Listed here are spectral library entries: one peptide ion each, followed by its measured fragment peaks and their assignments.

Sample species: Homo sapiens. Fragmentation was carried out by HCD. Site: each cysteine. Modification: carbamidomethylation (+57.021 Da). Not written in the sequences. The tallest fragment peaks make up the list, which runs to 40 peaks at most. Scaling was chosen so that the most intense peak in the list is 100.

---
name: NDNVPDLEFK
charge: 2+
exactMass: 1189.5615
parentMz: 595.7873
mz: [147.11, 173.13, 201.12, 202.08, 230.08, 251.15, 267.12, 294.18, 294.95, 299.06, 327.09, 344.12, 355.07, 356.07, 357.07, 398.17, 415.19, 423.22, 443.19, 454.97, 455.21, 536.31, 547.28, 585.31, 587.27, 602.28, 651.33, 688.37, 688.87, 694.32, 732.38, 743.38, 748.39, 765.36, 775.40, 847.45, 961.50, 992.47, 1086.52, 1087.50]
intensity: [3.3, 4.7, 4.1, 4.5, 31.1, 3.7, 1.8, 6.9, 3.9, 1.8, 6.0, 25.3, 7.0, 8.2, 16.9, 7.0, 9.2, 2.1, 19.6, 3.1, 4.7, 6.6, 1.8, 2.0, 4.5, 2.1, 2.1, 2.1, 3.8, 3.4, 3.8, 3.7, 100.0, 2.1, 1.9, 10.9, 17.3, 1.8, 6.6, 5.6]
annotation: ["y1", null, null, "a2", "b2", null, null, "y2", null, null, "b3-NH3", "b3", null, null, null, null, "a4", "y3", "b4", null, "internal PDLE", "y4", null, null, "precursor-NH3(2+)", "internal PDLEF", "y5", null, null, null, null, null, "y6", null, null, "y7", "y8", null, null, null]
Probability: 99%

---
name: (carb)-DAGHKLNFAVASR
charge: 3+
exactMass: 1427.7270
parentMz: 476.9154
mz: [120.08, 129.10, 131.04, 141.10, 143.12, 147.11, 158.09, 159.04, 159.08, 175.12, 195.09, 217.12, 227.17, 230.08, 245.12, 255.17, 262.15, 266.12, 313.68, 316.16, 326.21, 333.19, 362.20, 370.71, 375.69, 424.16, 428.23, 432.26, 449.73, 480.26, 490.25, 498.27, 503.29, 529.31, 626.36, 650.36, 697.40, 764.40, 877.49, 1005.58]
intensity: [20.2, 16.7, 10.7, 6.2, 6.3, 5.4, 7.1, 11.0, 9.8, 22.1, 10.0, 6.8, 10.1, 5.2, 8.1, 53.5, 6.1, 5.2, 29.9, 7.4, 6.0, 47.0, 5.9, 5.0, 6.6, 5.8, 5.6, 71.4, 5.1, 6.1, 5.6, 15.2, 57.9, 25.2, 100.0, 15.7, 25.0, 10.8, 16.3, 9.4]
annotation: ["imm. F", null, "a1", null, null, null, "y1-NH3", "b1", "internal AS", "y1", "internal GH", null, null, "b2", "y2-NH3", null, "y2", "internal AGH", null, "y3-NH3", null, "y3", null, null, null, "b4", null, "y4", null, null, null, null, "y5", null, null, "y6", null, "y7", "y8", "y9"]
Probability: 99%

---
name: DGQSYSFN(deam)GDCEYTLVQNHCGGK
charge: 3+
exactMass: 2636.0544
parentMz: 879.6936
mz: [186.09, 190.08, 197.13, 200.14, 207.11, 217.08, 223.11, 251.10, 261.16, 283.10, 288.20, 301.11, 370.14, 388.15, 419.16, 421.19, 488.18, 533.20, 558.24, 672.29, 783.33, 784.32, 800.34, 828.38, 861.45, 869.37, 882.40, 899.42, 926.88, 1000.42, 1012.50, 1035.43, 1043.94, 1113.55, 1125.47, 1168.98, 1276.61, 1302.66, 1405.66, 1473.77]
intensity: [25.7, 51.7, 20.2, 25.7, 23.3, 17.3, 26.9, 18.6, 29.5, 36.7, 22.9, 72.5, 58.4, 52.4, 24.4, 49.7, 18.5, 17.3, 53.7, 54.2, 65.1, 27.5, 99.4, 27.8, 22.3, 44.6, 19.8, 100.0, 80.4, 56.2, 69.4, 18.4, 72.9, 92.1, 21.1, 22.9, 61.7, 18.2, 26.0, 25.1]
annotation: ["internal GQ", null, null, null, null, null, "internal SY-CO", "internal SY", "y3", "b3-H2O", null, "b3", "b4-H2O", "b4", null, "y4", null, "b5-H2O", "y5", "y6", null, null, "y7", null, null, "y15(2+)", null, "y8", "y16(2+)", "y17(2+)", "y9", "y18-NH3(2+)", "y18(2+)", "y10", "y19(2+)", "y20(2+)", "y11", null, "y12", null]
Probability: 99%